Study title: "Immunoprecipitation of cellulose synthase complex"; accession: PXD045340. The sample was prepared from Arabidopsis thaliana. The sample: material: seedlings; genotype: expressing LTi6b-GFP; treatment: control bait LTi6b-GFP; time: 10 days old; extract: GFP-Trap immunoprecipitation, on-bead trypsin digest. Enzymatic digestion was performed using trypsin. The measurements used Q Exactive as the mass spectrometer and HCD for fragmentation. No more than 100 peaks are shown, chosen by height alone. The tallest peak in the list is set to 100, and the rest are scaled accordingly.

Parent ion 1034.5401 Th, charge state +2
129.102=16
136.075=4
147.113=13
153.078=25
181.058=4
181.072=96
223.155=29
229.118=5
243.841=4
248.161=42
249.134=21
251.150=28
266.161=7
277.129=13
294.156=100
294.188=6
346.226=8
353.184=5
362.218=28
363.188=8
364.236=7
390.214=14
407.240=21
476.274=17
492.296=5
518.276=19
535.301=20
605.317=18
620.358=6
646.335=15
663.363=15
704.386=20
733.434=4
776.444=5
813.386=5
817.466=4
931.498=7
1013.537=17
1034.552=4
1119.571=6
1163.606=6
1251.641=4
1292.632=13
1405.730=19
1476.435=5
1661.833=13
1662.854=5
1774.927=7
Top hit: [Carbamyl]-HILQQLETMNIVELDTK
ID confidence: fairly confident
PTMs: carbamylation on the N-terminus | Calculated mass: 2067.0670 Da | Error: -0.7 ppm | Share of listed intensity explained: 70% | Bond coverage: 15 of 16
Ion assignments:
ion	m/z
b2	294.156
b1	181.072
y2	248.161
a1	153.078
b3	407.240
b4	535.301
y6	704.386
b4-NH3	518.276
y12	1405.730
y5	605.317
y4	476.274
y1-H2O	129.102
b5	663.363
b5-NH3	646.335
y11	1292.632
y14	1661.833
y1	147.113
y3	363.188
y8	931.498
a2	266.161
y15	1774.927
y10	1163.606
b9-H2O	1119.571
int. VE	229.118
b6	776.444
y7	817.466